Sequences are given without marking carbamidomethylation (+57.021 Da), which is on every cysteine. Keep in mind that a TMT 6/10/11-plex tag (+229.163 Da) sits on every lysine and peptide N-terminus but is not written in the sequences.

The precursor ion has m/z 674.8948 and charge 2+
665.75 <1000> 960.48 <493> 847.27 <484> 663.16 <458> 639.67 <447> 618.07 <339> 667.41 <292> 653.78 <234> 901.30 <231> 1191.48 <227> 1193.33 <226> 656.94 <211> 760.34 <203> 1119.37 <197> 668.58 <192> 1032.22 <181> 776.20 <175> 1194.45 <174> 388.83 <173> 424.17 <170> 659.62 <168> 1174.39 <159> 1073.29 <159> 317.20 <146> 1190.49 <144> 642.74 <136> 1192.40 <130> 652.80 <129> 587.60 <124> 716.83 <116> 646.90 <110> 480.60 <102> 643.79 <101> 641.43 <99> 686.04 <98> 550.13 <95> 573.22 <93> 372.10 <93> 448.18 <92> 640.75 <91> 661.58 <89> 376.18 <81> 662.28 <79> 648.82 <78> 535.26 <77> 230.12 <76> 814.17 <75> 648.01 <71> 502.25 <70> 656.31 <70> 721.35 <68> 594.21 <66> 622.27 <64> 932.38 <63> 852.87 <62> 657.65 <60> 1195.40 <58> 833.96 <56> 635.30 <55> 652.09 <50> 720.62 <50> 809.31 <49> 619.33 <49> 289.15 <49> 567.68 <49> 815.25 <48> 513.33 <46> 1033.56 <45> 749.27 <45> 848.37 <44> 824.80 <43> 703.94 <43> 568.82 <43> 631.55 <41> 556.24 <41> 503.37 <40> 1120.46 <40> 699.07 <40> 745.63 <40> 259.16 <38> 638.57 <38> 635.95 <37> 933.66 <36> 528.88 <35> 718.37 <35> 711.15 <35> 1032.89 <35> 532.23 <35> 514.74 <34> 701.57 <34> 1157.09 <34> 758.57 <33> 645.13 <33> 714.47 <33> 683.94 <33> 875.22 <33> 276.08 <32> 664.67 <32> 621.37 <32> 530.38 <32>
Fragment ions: y2 = 276.08, y3 = 388.83, y4 = 502.25, y5 = 573.22, y6 = 686.04, y7 = 814.17, y8 = 901.30, y9 = 1032.22, b1 = 317.20, b2 = 448.18, b3 = 535.26, b4 = 663.16, b5 = 776.20, b6 = 847.27, b7 = 960.48, b8 = 1073.29, b9 = 1174.39, y3-NH3 = 372.10, b4-H2O = 645.13, parent-H2O++ = 665.75, y7 13C = 815.25, b6 13C = 848.37
Top hit: SMSQLAILTR
Estimated confidence: confident, 99%
Not ruled out: none in contention
Modified residues: only the fixed ones
Chemical formula: C55[13C]4H106N15[15N]O17S
Calculated mass: 1347.7747 Da
Matched intensity: 39%
Backbone bonds with an ion: 9 of 9
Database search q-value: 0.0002
Source protein: Ubiquitin carboxyl-terminal hydrolase 47 (Usp47, Q8BY87)
Location: 1222-1231
Taxon: Mus musculus
Residues whose order the peaks leave open: none

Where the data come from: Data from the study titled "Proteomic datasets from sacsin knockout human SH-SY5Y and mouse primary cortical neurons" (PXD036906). Sample origin: Mus musculus. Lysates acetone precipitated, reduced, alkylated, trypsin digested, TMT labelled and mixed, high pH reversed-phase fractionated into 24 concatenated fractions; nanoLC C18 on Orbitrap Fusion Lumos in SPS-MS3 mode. Proteins were digested with trypsin. Acquired with CID fragmentation. The fragment scans are low resolution (about ±0.5 m/z).